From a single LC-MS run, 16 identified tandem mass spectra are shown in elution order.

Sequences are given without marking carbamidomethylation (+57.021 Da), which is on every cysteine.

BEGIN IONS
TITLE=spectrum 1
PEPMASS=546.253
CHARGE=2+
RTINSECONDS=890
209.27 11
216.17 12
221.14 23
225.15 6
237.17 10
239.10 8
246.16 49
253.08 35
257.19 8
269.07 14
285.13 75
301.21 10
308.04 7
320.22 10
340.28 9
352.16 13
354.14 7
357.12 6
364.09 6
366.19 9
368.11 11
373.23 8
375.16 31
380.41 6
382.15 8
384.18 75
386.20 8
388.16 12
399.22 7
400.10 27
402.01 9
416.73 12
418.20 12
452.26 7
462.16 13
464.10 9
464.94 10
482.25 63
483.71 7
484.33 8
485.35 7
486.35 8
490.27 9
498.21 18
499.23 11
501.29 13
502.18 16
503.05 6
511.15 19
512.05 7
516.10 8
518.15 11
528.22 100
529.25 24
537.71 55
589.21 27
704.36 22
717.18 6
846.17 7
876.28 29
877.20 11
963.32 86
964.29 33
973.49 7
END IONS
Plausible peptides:
1) KSGDDVDEAR [99%]
Protein: Transcription antiterminator LicT (licT, P39805)
Ions assigned: b2 (216.17); y2 (246.16); y3-H2O (357.12); y3 (375.16); b4 (388.16); y9^2+ (482.25); y4 (490.27); y5 (589.21); y6 (704.36); b7 (717.18); b8 (846.17); y8 (876.28); y8 isotope (877.20); y9 (963.32); y9 isotope (964.29)

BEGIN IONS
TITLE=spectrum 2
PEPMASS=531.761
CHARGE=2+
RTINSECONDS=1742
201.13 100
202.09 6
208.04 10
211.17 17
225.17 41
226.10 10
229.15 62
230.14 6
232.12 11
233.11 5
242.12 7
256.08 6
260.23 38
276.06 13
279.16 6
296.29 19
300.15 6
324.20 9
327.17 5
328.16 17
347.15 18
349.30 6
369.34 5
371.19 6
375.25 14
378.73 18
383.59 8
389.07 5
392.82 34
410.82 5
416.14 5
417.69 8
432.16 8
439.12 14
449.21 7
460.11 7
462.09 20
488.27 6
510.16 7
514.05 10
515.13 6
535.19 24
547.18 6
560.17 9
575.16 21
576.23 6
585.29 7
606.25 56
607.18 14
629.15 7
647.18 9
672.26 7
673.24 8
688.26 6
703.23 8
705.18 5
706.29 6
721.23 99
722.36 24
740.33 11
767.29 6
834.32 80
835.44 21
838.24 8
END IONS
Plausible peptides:
1) EVLDACDIK [99%]
Protein: Malonyl CoA-acyl carrier protein transacylase (fabD, P71019)
Ions assigned: a2 (201.13); b2-H2O (211.17); b2 (229.15); y2-H2O (242.12); y2 (260.23); b3-H2O (324.20); y3 (375.25); b4-H2O (439.12); b5-H2O (510.16); y4 (535.19); y5 (606.25); y5 isotope (607.18); b6 (688.26); y6-H2O (703.23); y6 (721.23); y6 isotope (722.36); y7 (834.32); y7 isotope (835.44)

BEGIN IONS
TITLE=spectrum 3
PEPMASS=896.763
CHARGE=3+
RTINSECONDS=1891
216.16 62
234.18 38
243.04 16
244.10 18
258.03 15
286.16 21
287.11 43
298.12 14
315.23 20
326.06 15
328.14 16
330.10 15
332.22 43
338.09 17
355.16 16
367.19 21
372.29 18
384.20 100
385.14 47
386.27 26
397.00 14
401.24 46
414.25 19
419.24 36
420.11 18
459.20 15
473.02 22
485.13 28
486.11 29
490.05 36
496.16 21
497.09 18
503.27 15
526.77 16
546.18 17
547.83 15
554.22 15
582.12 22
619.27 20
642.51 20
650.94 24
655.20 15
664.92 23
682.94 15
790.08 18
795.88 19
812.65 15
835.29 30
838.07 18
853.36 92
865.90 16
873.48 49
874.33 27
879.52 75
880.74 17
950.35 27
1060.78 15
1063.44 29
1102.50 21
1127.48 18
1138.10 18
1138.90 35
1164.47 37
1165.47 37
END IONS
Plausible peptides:
1) VVSQASNQEPAYIHTIDSEEAGQSK [99%]
Protein: Polyketide synthase PksM (pksM, P40872)
Ions assigned: y2 (234.18); a3 (258.03); b3 (286.16); b4 (414.25); y4 (419.24); b5 (485.13); y5 (490.05); y14^3+ (526.77); b6-H2O (554.22); y6 (619.27); y8 (835.29); y16^2+ (873.48); y9 (950.35); y10 (1063.44); y20^2+ (1102.50); y21^2+ (1138.10); y11 (1164.47)

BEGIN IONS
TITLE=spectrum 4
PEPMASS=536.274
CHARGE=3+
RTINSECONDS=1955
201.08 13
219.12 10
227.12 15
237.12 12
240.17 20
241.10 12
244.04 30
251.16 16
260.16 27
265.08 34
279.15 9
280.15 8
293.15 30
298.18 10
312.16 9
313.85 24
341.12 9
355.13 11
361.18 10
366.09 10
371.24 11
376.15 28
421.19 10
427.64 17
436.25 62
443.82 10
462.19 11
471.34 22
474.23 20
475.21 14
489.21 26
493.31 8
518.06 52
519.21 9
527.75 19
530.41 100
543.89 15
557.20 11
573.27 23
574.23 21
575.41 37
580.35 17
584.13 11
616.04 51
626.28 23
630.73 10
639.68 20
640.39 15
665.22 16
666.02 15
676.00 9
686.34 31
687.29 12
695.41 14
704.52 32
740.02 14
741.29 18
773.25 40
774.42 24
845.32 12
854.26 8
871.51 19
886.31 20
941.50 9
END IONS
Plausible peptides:
1) QAEEDGDRIYAVIK [98%]
Protein: Polyketide synthase PksL (pksL, Q05470)
Ions assigned: y2 (260.16); b3-NH3 (312.16); y8^2+ (489.21); y9^2+ (518.06); parent-H2O^3+ (530.41); b5 (573.27); y10^2+ (575.41); b11-H2O^2+ (616.04); y12^2+ (704.52); y13^2+ (740.02)

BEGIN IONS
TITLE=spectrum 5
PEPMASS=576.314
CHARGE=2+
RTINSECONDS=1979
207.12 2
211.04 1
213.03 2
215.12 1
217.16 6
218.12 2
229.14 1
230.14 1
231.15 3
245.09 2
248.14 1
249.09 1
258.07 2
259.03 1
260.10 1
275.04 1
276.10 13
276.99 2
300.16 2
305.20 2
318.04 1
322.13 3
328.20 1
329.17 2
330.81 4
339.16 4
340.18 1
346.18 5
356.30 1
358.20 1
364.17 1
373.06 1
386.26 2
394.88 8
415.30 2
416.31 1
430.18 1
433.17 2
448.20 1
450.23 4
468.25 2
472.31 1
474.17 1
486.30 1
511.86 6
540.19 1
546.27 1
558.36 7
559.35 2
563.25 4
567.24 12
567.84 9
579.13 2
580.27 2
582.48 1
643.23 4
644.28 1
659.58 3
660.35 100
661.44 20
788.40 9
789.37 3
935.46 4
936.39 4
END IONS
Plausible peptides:
1) ESFKPIQFR [99%]
Protein: Putative acyl-CoA thioesterase YneP (yneP, Q45061)
Ions assigned: b2 (217.16); y2 (322.13); y5^2+ (330.81); b3-H2O (346.18); y6^2+ (394.88); y3-NH3 (433.17); y3 (450.23); y8^2+ (511.86); y4 (563.25); parent-H2O^2+ (567.24); y5-NH3 (643.23); y5-NH3 isotope (644.28); y5 (660.35); y5 isotope (661.44); y6 (788.40); y6 isotope (789.37); y7 (935.46)

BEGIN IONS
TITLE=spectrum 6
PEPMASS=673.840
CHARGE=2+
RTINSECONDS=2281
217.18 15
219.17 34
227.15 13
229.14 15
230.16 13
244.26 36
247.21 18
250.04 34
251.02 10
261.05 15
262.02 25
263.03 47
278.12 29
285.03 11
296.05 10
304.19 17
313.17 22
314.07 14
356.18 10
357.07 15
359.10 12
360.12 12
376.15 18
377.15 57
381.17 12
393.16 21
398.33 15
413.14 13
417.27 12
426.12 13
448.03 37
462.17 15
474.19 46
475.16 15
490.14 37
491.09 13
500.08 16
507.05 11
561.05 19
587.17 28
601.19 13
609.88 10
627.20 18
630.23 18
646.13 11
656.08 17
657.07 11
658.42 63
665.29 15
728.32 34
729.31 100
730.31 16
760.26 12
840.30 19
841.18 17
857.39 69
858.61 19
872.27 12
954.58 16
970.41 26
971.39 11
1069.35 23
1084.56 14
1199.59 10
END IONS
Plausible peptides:
1) M[Oxidation]DNLQAAIGLER [99%]
Protein: 3-oxo-glucose-6-phosphate:glutamate aminotransferase (ntdA, O07566)
Ions assigned: b2 (263.03); y2 (304.19); b3-H2O (359.10); b3-NH3 (360.12); b3 (377.15); y3 (417.27); a4 (462.17); y4 (474.19); y4 isotope (475.16); b4 (490.14); b4 isotope (491.09); y5 (587.17); b5-NH3 (601.19); y6 (658.42); y7 (729.31); y7 isotope (730.31); b7 (760.26); y8 (857.39); y9 (970.41); y9 isotope (971.39); y10 (1084.56); y11 (1199.59)

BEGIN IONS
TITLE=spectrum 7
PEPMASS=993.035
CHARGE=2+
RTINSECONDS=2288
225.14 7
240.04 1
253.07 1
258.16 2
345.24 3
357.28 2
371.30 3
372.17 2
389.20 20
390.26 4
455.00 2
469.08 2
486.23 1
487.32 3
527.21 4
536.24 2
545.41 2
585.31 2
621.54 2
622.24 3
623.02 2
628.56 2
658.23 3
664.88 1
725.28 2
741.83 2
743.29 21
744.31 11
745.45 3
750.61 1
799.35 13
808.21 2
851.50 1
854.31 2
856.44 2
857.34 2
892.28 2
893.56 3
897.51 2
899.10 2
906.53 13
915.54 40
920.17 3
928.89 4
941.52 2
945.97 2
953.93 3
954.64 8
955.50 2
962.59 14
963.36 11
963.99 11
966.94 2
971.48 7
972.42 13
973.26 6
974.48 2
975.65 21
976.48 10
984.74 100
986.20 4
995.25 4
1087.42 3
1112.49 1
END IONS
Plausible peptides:
1) EQLRTDLPAFRPGDTLR [99%]
Protein: Large ribosomal subunit protein bL19 (rplS, O31742)
Ions assigned: b2 (258.16); y3 (389.20); y3 isotope (390.26); y4-NH3 (487.32); b4 (527.21); y6 (658.23); b6-H2O (725.28); b6 (743.29); b6 isotope (744.31)

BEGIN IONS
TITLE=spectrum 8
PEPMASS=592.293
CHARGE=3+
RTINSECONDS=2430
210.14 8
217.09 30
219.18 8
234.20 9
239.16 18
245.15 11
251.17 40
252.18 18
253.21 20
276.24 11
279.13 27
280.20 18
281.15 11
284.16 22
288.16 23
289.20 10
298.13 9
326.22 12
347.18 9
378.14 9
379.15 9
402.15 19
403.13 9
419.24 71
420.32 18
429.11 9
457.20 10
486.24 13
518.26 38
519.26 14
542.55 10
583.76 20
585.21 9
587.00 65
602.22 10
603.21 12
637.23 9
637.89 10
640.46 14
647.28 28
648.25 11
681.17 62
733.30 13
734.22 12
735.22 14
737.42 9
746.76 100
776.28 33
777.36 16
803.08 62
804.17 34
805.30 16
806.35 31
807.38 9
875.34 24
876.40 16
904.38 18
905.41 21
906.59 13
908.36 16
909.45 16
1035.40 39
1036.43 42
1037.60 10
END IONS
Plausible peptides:
1) GIIMSTHCVEEVPFR [99%]
Protein: UPF0302 protein YpiB (ypiB, P54390)
Ions assigned: y3^2+ (210.14); b3 (284.16); y3-NH3 (402.15); y3 (419.24); y3 isotope (420.32); y4 (518.26); y4 isotope (519.26); b6-H2O (585.21); y9^2+ (587.00); b6 (603.21); y10^2+ (637.23); y5 (647.28); y5 isotope (648.25); y11^2+ (681.17); y12^2+ (746.76); y6 (776.28); y6 isotope (777.36); y13^2+ (803.08); y7 (875.34); y7 isotope (876.40); y8 (1035.40)

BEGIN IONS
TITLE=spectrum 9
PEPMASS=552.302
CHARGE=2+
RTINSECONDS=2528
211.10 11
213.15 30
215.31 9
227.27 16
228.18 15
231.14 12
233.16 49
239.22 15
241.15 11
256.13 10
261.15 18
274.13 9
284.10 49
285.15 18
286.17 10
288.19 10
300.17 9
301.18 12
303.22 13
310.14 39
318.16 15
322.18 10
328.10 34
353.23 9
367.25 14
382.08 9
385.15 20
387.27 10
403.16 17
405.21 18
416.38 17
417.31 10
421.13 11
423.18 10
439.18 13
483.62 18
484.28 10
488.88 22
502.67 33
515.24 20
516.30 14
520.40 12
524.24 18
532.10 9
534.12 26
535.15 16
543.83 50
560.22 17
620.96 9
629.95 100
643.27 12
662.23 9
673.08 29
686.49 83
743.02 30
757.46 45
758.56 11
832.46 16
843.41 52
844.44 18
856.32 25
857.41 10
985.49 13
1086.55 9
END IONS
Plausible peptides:
1) M[Oxidation]IGILAGMGPK [99%]
Protein: Broad specificity amino-acid racemase RacX (racX, P32960)
Ions assigned: y5 (488.88); y6 (560.22); y7 (673.08); y9 (843.41); y9 isotope (844.44)

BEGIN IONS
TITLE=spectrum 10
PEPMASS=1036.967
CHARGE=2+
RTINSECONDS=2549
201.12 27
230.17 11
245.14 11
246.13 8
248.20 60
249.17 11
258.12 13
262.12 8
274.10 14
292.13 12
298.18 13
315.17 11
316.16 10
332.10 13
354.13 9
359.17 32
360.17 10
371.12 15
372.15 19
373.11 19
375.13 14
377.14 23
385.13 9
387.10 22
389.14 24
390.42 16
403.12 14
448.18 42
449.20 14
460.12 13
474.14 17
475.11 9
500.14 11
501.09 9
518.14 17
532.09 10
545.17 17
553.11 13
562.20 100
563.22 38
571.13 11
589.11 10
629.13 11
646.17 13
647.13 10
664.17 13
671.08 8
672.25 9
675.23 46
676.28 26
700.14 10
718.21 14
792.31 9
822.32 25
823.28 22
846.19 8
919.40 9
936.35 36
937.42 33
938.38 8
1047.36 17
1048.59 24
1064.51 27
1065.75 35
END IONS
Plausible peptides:
1) AEWSDEQYQNFINAETK [99%]
Protein: 5-methyltetrahydropteroyltriglutamate--homocysteine methyltransferase (metE, P80877)
Ions assigned: b2 (201.12); y2 (248.20); a3 (359.17); y3 (377.14); b3 (387.10); y4 (448.18); y4 isotope (449.20); b4 (474.14); y5-NH3 (545.17); y5 (562.20); y5 isotope (563.22); b5-H2O (571.13); b5 (589.11); y6 (675.23); y6 isotope (676.28); b6-H2O (700.14); b6 (718.21); y7 (822.32); b7 (846.19); y8-NH3 (919.40); y8 (936.35); y9 (1064.51)

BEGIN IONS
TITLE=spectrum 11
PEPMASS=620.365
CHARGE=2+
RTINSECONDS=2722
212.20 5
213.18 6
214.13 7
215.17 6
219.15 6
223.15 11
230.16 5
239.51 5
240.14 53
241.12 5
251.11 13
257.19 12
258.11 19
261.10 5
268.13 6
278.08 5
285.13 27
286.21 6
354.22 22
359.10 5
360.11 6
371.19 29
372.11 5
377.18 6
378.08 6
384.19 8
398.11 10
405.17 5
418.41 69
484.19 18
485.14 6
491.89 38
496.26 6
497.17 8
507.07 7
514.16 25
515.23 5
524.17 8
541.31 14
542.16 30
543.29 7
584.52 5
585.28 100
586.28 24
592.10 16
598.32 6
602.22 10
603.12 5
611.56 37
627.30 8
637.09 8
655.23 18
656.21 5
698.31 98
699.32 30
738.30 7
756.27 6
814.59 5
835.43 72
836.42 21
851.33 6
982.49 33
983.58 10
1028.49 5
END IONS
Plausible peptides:
1) GTVFHITLPVR [99%]
Protein: Sporulation kinase E (kinE, O31661)
Ions assigned: a3 (230.16); b3-H2O (240.14); b3 (258.11); y3-NH3 (354.22); y3 (371.19); y3 isotope (372.11); a4 (377.18); b4 (405.17); y7^2+ (418.41); y4 (484.19); y4 isotope (485.14); y8^2+ (491.89); a5 (514.16); b5-H2O (524.17); y9^2+ (541.31); b5 (542.16); b5 isotope (543.29); y5 (585.28); y5 isotope (586.28); y10^2+ (592.10); parent-H2O^2+ (611.56); a6 (627.30); b6 (655.23); b6 isotope (656.21); y6 (698.31); y6 isotope (699.32); b7-H2O (738.30); b7 (756.27); y7 (835.43); y7 isotope (836.42); b8-H2O (851.33); y8 (982.49); y8 isotope (983.58)

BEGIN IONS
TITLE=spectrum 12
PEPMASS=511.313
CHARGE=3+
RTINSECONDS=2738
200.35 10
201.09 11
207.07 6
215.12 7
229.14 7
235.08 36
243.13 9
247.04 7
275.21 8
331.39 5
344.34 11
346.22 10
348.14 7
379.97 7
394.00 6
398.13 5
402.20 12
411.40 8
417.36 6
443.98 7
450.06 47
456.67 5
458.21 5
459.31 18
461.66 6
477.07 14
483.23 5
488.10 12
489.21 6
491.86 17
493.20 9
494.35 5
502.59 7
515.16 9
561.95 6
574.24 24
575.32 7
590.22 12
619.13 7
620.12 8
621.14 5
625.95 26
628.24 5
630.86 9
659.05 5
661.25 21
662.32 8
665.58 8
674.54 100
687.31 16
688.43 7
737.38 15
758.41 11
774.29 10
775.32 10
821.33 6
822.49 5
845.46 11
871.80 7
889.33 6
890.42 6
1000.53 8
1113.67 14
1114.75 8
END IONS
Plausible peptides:
1) ALPHLELALDLAKK [99%]
Protein: Response regulator aspartate phosphatase A (rapA, Q00828)
Ions assigned: y2 (275.21); y6^2+ (344.34); y3 (346.22); y12^3+ (450.06); y4 (459.31); y9-H2O^2+ (491.86); y5 (574.24); y5 isotope (575.32); y11^2+ (625.95); b6 (661.25); b6 isotope (662.32); y12^2+ (674.54); y6 (687.31); y6 isotope (688.43); y7 (758.41); b7 (774.29); b8 (845.46); y9 (1000.53); y10 (1113.67); y10 isotope (1114.75)

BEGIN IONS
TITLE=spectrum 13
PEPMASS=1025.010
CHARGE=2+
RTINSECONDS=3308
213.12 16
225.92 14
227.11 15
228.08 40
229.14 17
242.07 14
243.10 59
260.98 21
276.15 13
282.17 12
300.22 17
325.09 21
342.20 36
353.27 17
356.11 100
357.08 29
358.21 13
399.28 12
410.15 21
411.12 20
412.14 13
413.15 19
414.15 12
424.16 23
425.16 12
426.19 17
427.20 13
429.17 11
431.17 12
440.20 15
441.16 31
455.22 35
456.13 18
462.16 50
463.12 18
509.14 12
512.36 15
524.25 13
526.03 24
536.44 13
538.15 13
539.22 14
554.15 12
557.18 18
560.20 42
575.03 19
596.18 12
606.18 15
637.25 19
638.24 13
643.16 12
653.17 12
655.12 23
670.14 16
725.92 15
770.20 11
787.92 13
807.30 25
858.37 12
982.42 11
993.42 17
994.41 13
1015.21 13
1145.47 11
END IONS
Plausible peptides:
1) INQVVTWSQAAM[Oxidation]EIWEK [99%]
Protein: UPF0478 protein YtxG (ytxG, P40779)
Ions assigned: b2 (228.08); y2 (276.15); b3 (356.11); b3 isotope (357.08); b4 (455.22); y3 (462.16); y3 isotope (463.12); b5 (554.15); b6-H2O (637.25); y8 (993.42); y8 isotope (994.41)

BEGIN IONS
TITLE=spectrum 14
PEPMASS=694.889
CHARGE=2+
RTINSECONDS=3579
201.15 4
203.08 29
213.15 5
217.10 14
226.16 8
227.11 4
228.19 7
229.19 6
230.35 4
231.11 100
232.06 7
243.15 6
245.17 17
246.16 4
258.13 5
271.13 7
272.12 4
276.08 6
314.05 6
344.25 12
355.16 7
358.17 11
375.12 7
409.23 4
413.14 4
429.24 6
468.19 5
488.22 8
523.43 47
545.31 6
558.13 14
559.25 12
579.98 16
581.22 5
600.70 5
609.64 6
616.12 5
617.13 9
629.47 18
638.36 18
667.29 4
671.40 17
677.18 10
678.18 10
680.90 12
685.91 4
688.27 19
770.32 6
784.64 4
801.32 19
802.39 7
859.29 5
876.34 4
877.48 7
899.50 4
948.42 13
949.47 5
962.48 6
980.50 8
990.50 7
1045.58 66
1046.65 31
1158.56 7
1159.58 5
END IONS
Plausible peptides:
1) TELPFLAEIVEK [99%]
Protein: 2-isopropylmalate synthase (leuA, P94565)
Ions assigned: a2 (203.08); b2-H2O (213.15); b2 (231.11); y2-H2O (258.13); y2 (276.08); b3 (344.25); y3-NH3 (358.17); y3 (375.12); a4 (413.14); y4 (488.22); y9^2+ (523.43); y10^2+ (579.98); y5 (617.13); y6-NH3 (671.40); parent-H2O^2+ (685.91); y6 (688.27); y7 (801.32); y7 isotope (802.39); y8 (948.42); y8 isotope (949.47); y9 (1045.58); y9 isotope (1046.65); y10 (1158.56); y10 isotope (1159.58)

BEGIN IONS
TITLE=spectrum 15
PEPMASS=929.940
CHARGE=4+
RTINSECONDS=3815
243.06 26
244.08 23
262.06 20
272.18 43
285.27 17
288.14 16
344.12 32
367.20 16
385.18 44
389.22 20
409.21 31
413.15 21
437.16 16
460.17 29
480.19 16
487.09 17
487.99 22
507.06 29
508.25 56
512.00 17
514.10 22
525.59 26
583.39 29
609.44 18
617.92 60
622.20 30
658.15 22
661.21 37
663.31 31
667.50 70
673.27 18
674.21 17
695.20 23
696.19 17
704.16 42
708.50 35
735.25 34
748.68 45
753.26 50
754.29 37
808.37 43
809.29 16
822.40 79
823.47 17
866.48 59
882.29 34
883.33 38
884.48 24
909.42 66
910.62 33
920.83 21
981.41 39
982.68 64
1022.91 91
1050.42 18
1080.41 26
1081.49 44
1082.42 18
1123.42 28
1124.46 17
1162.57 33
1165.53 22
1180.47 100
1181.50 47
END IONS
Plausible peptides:
1) SVNQDEPTMYHLFYGDEVANPGTELTFFEIPR [90%]
Protein: Putative ring-cleaving dioxygenase MhqA (mhqA, O34689)
Ions assigned: y2 (272.18); y3-H2O (367.20); y3 (385.18); y8^2+ (512.00); y4 (514.10); b10^2+ (583.39); y5 (661.21); b6 (673.27); b12^2+ (708.50); b7-NH3 (753.26); y6 (808.37); y6 isotope (809.29); y7 (909.42); b10 (1165.53)

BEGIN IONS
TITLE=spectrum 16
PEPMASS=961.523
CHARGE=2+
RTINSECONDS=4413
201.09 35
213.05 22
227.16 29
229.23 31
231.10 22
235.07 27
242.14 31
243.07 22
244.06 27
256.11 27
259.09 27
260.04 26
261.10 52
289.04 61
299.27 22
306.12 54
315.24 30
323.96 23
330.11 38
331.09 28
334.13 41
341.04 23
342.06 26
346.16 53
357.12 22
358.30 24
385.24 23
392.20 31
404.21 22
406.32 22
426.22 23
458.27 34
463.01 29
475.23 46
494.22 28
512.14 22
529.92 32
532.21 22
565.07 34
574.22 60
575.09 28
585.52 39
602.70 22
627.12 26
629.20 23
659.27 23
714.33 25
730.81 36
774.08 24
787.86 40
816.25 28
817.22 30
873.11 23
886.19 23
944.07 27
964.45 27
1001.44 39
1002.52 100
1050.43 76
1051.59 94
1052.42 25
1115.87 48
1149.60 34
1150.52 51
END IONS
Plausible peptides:
1) WFEESELPLLLAYALK [90%]
Protein: Uncharacterized metallophosphoesterase YunD (yunD, O32133)
Ions assigned: y2-H2O (242.14); a2 (306.12); b2 (334.13); b3 (463.01); y4 (494.22); y5 (565.07); b4-H2O (574.22); b4-H2O isotope (575.09); y9 (1001.44)

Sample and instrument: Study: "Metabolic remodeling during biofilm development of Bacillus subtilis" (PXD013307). The sample was taken from Bacillus subtilis subsp. subtilis NCIB 3610 = ATCC 6051 = DSM 10. Recorded for this sample: strain: NCIB 3610; material: pellicle biofilm cells; time: 28 h. Peptides were generated by digestion with trypsin. Precursor fragmentation: HCD. Fragments were measured at unit resolution, so match them within 0.5 m/z.